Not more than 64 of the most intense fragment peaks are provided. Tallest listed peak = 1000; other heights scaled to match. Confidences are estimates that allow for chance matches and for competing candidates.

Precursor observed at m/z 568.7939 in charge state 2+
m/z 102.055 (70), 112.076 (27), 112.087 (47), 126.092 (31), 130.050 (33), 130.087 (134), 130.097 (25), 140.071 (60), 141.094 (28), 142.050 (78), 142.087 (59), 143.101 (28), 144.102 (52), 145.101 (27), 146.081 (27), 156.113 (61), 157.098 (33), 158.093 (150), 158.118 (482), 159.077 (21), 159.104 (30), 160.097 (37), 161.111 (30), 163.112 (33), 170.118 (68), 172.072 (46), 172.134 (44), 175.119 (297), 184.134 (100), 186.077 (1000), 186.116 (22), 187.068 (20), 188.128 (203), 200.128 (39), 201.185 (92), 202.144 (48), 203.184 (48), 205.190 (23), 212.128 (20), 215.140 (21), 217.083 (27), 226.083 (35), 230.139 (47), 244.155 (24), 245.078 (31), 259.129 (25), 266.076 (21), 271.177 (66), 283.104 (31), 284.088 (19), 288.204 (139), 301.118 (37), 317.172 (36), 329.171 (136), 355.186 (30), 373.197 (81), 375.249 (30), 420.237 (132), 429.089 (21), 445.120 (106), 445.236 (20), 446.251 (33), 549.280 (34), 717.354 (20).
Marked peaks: 175.119 (y1) | 288.204 (y2) | 717.354 (y6) | 420.237 (b1) | 549.280 (b2) | 158.093 (y1-NH3) | 271.177 (y2-NH3) | 102.055 (Imm-E) | 112.087 (Imm-R-NH3)
Best match: (itraq8)-DENGELR, probability 0.99
Modifications: an iTRAQ 8-plex tag on the N-terminus | Molecular formula: C39[13C]7H77N14[15N]O18 | Theoretical neutral mass: 1135.5776 Da | Matched intensity: 20% | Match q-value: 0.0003

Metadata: Taxonomy: Rattus rattus. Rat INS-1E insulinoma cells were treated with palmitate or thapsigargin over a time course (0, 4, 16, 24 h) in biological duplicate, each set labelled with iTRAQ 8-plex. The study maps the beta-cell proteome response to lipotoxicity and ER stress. Sample conditions: material: INS-1E insulinoma cells; strain: INS-1E. Enzymatic digestion was performed using trypsin. Mass spectrometer LTQ Orbitrap Velos, fragmentation HCD.